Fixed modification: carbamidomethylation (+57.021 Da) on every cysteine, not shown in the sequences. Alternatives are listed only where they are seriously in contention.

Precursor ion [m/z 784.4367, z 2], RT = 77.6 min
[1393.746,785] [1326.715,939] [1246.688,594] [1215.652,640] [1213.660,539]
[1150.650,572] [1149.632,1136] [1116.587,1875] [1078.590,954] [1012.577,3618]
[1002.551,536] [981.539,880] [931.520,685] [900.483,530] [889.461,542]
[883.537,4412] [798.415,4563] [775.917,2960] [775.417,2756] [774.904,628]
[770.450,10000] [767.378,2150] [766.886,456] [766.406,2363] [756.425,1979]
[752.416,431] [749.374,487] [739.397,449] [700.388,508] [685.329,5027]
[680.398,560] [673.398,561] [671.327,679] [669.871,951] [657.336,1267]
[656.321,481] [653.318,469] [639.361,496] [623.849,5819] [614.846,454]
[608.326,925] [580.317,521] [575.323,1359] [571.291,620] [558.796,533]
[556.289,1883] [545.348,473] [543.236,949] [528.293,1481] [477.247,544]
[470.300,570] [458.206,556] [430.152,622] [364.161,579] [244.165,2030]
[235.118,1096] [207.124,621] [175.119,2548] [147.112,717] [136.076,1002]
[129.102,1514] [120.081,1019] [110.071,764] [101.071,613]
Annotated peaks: 175.119 (y1); 545.348 (y5); 673.398 (y6); 770.450 (y7); 883.537 (y8); 1012.577 (y9); 1149.632 (y10); 575.323 (y10^2); 1246.688 (y11); 623.849 (y11^2); 680.398 (y12^2); 556.289 (b5); 685.329 (b6); 798.415 (b7); 1393.746 (b13); 614.846 (y11-18^2); 528.293 (a5); 657.336 (a6); 775.917 (parent-17^2); 207.124 (int. PH-28); 235.118 (int. PH); 364.161 (int. PHE); 477.247 (int. LPHE); 101.071 (Q immonium); 110.071 (H immonium)
Likeliest peptide: (pyro)-QPLPHELPQGTLVR (prob. 99%)
Mods: cyclisation to pyroglutamate on the N-terminus
Formula: C71H114N20O20
Mass error: +4.5 ppm
Bonds covered: 9 of 13
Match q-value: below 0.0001
Residues the ladder does not order: Q1-P2, G10-V13

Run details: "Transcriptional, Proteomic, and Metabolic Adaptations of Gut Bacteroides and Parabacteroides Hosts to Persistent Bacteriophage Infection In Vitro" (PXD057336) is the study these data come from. Proteolytic enzyme: trypsin. MS instrument: Orbitrap Exploris 480 | fragmentation: HCD.